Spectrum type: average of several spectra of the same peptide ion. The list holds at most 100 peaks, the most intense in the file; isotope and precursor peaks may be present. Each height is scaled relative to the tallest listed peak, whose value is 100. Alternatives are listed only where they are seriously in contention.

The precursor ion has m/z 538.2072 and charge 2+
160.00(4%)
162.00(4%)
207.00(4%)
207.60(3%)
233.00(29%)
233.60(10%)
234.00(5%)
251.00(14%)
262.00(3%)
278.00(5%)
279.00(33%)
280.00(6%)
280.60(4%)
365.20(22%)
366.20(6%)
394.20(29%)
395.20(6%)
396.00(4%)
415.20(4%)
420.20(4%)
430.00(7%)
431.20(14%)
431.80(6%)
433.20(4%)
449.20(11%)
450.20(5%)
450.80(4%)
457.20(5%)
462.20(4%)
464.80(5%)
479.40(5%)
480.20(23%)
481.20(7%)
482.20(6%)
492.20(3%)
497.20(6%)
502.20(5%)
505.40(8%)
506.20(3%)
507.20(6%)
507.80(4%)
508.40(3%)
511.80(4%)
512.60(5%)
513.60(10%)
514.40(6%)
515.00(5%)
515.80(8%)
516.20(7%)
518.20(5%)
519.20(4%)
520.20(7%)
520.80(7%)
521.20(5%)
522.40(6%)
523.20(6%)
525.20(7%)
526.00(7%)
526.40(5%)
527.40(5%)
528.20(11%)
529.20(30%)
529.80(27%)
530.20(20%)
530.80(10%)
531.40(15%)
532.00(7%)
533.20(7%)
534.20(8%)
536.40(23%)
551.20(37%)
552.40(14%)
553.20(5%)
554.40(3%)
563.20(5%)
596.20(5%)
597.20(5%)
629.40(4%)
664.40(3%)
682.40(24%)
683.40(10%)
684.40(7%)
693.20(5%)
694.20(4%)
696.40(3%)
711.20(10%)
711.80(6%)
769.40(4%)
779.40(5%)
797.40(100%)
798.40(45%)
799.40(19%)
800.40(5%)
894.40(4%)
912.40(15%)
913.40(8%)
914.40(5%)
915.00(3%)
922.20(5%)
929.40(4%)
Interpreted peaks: 365.20: y3 +SMK, 480.20: y4 +D, 551.20: y5 +A, 682.40: y6 +M, 797.40: y7 +D, 912.40: y8 +D, 279.00: b2 +YD, 394.20: b3 +D, 525.20: b4 +M, 596.20: b5 +A, 711.20: b6 +D, 929.40: b8 +SM, 779.40: y7-H2O, 894.40: y8-H2O, 507.20: b4-H2O, 251.00: a2, 529.20: p-H2O²⁺, 395.20: b3+i, 481.20: y4+i, 683.40: y6+i, 913.40: y8+i
Proposed sequence: YDDMADSMK, probability 99%
Formula: C43H66N10O18S2
Residues whose order the peaks leave open: S7-M8

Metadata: Sample from Danio rerio. The spectra were recorded with CID fragmentation. Fragments were measured at unit resolution, so match them within 0.5 m/z.